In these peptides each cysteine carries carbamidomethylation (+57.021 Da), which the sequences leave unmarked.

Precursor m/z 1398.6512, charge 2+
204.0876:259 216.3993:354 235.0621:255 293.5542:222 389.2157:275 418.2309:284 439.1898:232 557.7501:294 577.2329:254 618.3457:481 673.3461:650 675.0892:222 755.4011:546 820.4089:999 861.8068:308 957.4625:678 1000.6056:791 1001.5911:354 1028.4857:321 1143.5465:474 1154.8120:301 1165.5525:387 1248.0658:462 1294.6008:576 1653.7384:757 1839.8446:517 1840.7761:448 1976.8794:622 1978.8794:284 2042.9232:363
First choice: LFQFHFHWGSTNEHGSEHTVDGVK, fairly high, 90%
Modified residues: none
Chemical formula: C127H174N36O37
Precursor error: +1.4 ppm
Cleavages seen: 11 of 23
From protein: Carbonic anhydrase 1 (CA1, P00915)
Species: Homo sapiens
Residues the ladder does not order: L1-Q3, F4-H5, G9-N12, G15-E17, T19-V20, D21-K24
Identified fragments: 389.2157: b3, 418.2309: y4, 618.3457: y6, 673.3461: b5, 755.4011: y7, 820.4089: b6, 957.4625: b7, 1028.4857: y10, 1143.5465: b8, 1165.5525: y11, 1294.6008: y12, 1653.7384: y16, 1839.8446: y17, 1976.8794: y18

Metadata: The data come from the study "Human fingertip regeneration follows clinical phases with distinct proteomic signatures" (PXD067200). The specimen is from Homo sapiens. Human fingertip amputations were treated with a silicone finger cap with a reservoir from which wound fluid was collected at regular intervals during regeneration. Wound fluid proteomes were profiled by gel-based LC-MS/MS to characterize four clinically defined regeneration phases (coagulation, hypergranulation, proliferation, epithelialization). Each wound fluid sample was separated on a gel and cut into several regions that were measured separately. Sample details: material: wound fluid; clinical group: fingertip amputation wound; treatment: silicone finger cap. Proteins were proteolysed with trypsin. Instrument of acquisition: Q Exactive HF.